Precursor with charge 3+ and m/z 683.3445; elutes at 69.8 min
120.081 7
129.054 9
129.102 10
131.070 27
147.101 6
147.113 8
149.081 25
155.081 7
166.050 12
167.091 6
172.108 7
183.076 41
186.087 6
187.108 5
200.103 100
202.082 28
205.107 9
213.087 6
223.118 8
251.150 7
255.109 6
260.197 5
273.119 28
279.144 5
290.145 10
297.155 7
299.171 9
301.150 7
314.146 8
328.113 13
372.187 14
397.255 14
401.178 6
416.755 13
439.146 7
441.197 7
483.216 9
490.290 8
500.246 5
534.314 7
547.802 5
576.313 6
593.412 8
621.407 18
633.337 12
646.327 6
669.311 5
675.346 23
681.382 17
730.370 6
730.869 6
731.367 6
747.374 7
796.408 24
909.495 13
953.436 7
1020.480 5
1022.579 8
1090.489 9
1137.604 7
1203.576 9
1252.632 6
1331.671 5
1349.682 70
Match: AQVSNAQPDDLIDFHHLK
Assignment confidence: confident, 99%
PTMs: none
Monoisotopic mass: 2047.0123 Da
Error: -0.3 ppm
Matched intensity: 66%
Bonds covered: 12 of 17
Taxon: Marchantia polymorpha
Neutral mass: 2047.012 Da
Fragment matches:
mz,ion
120.081,immonium F
129.102,y1-H2O
147.113,y1
172.108,a2
183.076,b2-NH3
186.087,internal NA
187.108,internal VS
200.103,b2
202.082,internal SN
213.087,internal PD
251.150,internal HL
255.109,internal SNA-H2O
260.197,y2
273.119,internal SNA
297.155,internal AQP
299.171,b3
301.150,internal VSN
314.146,internal NAQ
328.113,internal PDD
372.187,internal VSNA
397.255,y3
401.178,internal SNAQ
441.197,internal PDDL
483.216,b5-NH3
500.246,b5
534.314,y4
669.311,internal PDDLID
675.346,y11^2
681.382,y5
730.370,y12-H2O^2
730.869,y12-NH3^2
731.367,y12-NH3^2 isotope
909.495,y7
1022.579,y8
1137.604,y9
1331.671,y11-H2O
1349.682,y11

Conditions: In terms of species, the sample is from Marchantia polymorpha. The digestion used trypsin. The measurements used Orbitrap Exploris 480 as the mass spectrometer and HCD for fragmentation.